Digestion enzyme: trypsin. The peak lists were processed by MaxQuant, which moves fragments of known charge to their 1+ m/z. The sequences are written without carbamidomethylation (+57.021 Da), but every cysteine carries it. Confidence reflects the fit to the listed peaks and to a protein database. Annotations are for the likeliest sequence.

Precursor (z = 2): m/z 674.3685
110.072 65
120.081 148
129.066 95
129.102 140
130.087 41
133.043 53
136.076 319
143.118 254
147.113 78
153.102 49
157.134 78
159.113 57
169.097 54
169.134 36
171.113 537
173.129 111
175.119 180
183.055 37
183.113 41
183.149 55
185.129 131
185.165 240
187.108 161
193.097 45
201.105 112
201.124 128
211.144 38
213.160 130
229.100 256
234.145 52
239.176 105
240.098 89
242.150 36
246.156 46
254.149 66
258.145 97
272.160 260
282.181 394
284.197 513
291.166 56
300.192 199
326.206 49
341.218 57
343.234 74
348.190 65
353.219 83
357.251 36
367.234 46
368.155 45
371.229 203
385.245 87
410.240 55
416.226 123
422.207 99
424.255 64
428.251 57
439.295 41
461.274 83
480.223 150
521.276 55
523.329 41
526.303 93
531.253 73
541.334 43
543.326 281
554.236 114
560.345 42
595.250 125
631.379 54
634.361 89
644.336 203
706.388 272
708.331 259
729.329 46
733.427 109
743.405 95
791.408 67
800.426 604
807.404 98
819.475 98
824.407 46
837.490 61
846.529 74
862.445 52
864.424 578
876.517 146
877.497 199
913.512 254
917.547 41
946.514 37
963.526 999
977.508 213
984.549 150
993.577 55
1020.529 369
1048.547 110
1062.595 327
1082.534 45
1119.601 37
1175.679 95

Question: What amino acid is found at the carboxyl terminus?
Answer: Arginine (R).

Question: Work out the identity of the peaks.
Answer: 175.119: y(1); 246.156: y(2); 480.223: y(4); 595.250: y(5); 708.331: y(6); 807.404: y(7); 864.424: y(8); 977.508: y(9); 1048.547: y(10); 187.108: b(2); 300.192: b(3); 371.229: b(4); 541.334: b(6); 416.226: y(4)-CH4SO; 531.253: y(5)-CH4SO; 644.336: y(6)-CH4SO; 743.405: y(7)-CH4SO; 800.426: y(8)-CH4SO; 913.512: y(9)-CH4SO; 984.549: y(10)-CH4SO; 169.097: b(2)-H2O; 282.181: b(3)-H2O; 353.219: b(4)-H2O; 523.329: b(6)-H2O; 159.113: a(2); 343.234: a(4); 242.150: ALG internal; 254.149: SLA-H2O internal; 272.160: SLA internal; 341.218: ALGV internal; 385.245: SLAL internal

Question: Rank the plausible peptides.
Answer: VSLALGVLDSM(+15.99)AR
Conf.: near certain, 99%
Runners-up: none in contention